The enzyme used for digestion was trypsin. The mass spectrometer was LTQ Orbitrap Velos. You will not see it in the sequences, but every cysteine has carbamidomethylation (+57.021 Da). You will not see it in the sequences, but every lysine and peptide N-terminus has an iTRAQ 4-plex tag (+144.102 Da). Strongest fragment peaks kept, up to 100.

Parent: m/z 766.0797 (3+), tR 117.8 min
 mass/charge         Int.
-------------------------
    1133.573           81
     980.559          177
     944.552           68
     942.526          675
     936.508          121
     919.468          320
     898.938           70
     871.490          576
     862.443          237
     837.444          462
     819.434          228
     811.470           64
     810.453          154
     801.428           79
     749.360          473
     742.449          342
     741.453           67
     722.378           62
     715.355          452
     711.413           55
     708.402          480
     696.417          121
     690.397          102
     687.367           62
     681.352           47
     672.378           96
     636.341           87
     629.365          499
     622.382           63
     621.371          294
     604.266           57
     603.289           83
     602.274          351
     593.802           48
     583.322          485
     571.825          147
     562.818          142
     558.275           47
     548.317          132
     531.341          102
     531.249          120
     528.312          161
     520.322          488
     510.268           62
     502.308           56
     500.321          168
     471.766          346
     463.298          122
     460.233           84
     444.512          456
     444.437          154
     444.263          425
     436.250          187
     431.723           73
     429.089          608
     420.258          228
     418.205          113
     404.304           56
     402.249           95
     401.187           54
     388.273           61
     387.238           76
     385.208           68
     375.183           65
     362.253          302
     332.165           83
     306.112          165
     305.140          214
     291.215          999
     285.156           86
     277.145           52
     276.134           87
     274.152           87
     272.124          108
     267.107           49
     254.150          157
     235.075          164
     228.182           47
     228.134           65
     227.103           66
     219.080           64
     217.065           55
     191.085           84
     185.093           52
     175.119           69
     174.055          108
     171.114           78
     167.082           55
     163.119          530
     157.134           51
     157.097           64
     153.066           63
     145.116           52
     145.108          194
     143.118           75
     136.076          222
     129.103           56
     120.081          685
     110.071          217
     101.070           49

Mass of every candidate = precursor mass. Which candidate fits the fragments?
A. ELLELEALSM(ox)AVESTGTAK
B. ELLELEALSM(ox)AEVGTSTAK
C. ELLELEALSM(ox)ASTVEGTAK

Answer: A

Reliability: very strong
Peak annotations:
- 291.215: y1
- 942.526: b7
- 871.490: b6
- 629.365: b4
- 520.322: y4
- 708.402: y6
- 837.444: y7
- 742.449: b5
- 362.253: y2
- 621.371: y5
- 819.434: y7-H2O
- 145.108: whole tag
- 500.321: b3
- 306.112: int. SM(ox)A
- 463.298: y3
- 936.508: y8
- 690.397: y6-H2O
- 274.152: b1
- 387.238: b2
- 502.308: y4-H2O